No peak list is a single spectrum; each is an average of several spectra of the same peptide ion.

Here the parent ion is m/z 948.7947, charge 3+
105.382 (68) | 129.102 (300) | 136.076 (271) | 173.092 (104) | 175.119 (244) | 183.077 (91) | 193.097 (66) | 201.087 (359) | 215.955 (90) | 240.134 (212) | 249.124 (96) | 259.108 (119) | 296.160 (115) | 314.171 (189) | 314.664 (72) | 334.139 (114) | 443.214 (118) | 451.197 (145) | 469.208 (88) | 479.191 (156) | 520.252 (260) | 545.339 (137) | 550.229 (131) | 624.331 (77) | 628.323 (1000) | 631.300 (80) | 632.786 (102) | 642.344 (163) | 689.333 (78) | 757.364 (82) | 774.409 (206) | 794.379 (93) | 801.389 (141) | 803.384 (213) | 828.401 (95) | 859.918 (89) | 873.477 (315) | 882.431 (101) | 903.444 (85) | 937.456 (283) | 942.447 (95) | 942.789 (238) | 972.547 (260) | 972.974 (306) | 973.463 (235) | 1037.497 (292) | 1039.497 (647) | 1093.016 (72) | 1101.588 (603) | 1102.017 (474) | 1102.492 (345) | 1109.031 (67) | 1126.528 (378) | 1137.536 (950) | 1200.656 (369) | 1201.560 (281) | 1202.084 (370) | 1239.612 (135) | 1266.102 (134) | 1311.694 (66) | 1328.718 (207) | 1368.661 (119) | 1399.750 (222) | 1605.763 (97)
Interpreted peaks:
  173.092 a2
  175.119 y1
  183.077 b2-18
  201.087 b2
  296.160 b3-18
  314.171 b3
  314.664 y5^2+
  443.214 b4
  520.252 y9^2+
  624.331 b6-18
  628.323 y5
  632.786 b12^2+
  642.344 b6
  689.333 b13^2+
  757.364 y6
  794.379 b15-18^2+
  803.384 b15^2+
  828.401 y7
  859.918 b16^2+
  903.444 b17^2+
  937.456 y17^2+
  942.447 y8
  942.789 p-18^3+
  972.974 y18^2+
  973.463 y18^2+ isotope
  1037.497 y19^2+
  1039.497 y9
  1093.016 y20-18^2+
  1102.017 y20^2+
  1109.031 b21^2+
  1126.528 y10
  1137.536 y21^2+
  1239.612 y11
  1266.102 y23^2+
  1368.661 y12
  1605.763 b15
Proposed sequence: EALEKAEEAGVDLVEISPNAEPPVC[Carbamidomethyl]R with a sodium ion in place of a proton (+21.982 Da) (unlocalised)
Est. probability: 99%
Organism: Escherichia coli

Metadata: Derived from Escherichia coli. Fragmentation type: HCD.